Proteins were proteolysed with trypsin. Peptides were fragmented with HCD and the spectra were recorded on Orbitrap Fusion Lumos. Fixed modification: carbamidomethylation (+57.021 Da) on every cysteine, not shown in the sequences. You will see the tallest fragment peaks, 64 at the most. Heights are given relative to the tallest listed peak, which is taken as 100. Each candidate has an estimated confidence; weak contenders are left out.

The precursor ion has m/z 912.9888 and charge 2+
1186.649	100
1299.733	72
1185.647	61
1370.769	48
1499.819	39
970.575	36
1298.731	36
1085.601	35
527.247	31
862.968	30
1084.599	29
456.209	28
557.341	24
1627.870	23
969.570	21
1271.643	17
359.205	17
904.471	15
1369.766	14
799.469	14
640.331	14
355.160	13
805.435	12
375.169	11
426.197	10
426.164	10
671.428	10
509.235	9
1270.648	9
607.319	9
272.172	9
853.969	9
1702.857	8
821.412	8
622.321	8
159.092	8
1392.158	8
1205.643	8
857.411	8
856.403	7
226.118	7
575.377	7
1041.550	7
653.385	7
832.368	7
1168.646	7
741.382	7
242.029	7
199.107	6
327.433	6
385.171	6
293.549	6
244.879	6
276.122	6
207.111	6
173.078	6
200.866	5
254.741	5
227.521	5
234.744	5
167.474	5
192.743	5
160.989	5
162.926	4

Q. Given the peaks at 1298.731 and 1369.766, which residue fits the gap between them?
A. The interval measures 71.035 and matches alanine (A), residue mass 71.037.

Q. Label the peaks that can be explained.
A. 272.172 is y2+; 359.205 is y3+; 557.341 is y5+; 799.469 is y7+; 969.570 is y9+; 1084.599 is y10+; 1185.647 is y11+; 1298.731 is y12+; 1369.766 is y13+; 199.107 is b2+; 456.209 is b4+; 527.247 is b5+; 640.331 is b6+; 741.382 is b7+; 856.403 is b8+; 509.235 is b5-H2O+; 622.321 is b6-H2O+; 904.471 is parent-NH3++; 355.160 is int(PQE); 426.197 is int(PQEA); 857.411 is b8+ isotope; 1085.601 is y10+ isotope

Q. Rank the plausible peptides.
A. TPQEAITDGLEIVVSPR 0.99

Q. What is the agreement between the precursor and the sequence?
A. A theoretical m/z of 912.9887 puts the error at +0.1 ppm.

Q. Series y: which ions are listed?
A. y2, y3, y5, y7, y9, y10, y11, y12 and y13.

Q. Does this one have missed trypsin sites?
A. No missed cleavages.

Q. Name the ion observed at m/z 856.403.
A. The peak at m/z 856.403 belongs to b8+, i.e. the first 8 residues (TPQEAITD), charge 1+.